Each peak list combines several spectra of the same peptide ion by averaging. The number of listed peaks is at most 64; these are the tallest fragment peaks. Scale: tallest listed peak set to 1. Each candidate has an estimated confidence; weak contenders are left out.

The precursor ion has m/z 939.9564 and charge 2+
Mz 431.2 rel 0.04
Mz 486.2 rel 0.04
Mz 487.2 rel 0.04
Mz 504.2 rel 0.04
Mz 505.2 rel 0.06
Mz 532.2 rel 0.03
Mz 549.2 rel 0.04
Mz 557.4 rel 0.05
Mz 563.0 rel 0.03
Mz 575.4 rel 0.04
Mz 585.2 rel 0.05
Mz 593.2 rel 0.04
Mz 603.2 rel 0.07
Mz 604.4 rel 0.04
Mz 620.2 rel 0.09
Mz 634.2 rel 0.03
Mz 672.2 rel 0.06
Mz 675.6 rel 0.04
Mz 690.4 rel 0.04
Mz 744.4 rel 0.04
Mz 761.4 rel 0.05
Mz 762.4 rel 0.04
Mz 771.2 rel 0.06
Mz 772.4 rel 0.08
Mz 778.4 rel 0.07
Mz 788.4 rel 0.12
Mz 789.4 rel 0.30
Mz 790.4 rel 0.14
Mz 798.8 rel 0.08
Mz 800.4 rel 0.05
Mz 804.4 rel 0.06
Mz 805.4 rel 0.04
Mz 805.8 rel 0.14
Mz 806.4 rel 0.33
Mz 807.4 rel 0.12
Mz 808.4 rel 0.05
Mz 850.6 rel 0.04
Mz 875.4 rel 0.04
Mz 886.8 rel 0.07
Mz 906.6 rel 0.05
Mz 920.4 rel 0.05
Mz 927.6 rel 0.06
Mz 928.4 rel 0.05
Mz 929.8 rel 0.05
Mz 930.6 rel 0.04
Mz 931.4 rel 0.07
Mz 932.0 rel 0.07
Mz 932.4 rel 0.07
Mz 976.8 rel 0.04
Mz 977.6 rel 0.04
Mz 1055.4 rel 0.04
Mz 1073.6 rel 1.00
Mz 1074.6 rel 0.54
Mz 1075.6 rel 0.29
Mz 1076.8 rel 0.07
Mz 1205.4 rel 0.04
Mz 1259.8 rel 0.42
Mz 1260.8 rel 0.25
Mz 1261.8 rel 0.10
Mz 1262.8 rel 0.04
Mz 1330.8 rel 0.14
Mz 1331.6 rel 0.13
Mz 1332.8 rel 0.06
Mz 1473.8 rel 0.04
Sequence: GDVNYAWPTAEVAVMGAK 0.99
Modified residues: none | Chemical formula: C84H127N21O26S | Calculated mass: 1877.8982 Da | Explained intensity: 60% | Bond coverage: 6 of 17 | Stretches of unproven order: G1-Y5, P8-A10, V12-V14, M15-K18
Labelled peaks: 532.2 b5-NH3, 549.2 b5, 620.2 b6, 675.6 y7, 778.4 a7, 788.4 b7-H2O, 789.4 b7-NH3, 790.4 b7-NH3 isotope, 806.4 b7, 807.4 b7 isotope, 1073.6 y11, 1074.6 y11 isotope, 1075.6 b10, 1259.8 y12, 1260.8 y12 isotope, 1330.8 y13, 1473.8 b14

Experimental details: The sample is from Danio rerio. Which fragmentation method? CID. Fragment masses are of low resolution, good to about 0.5 m/z.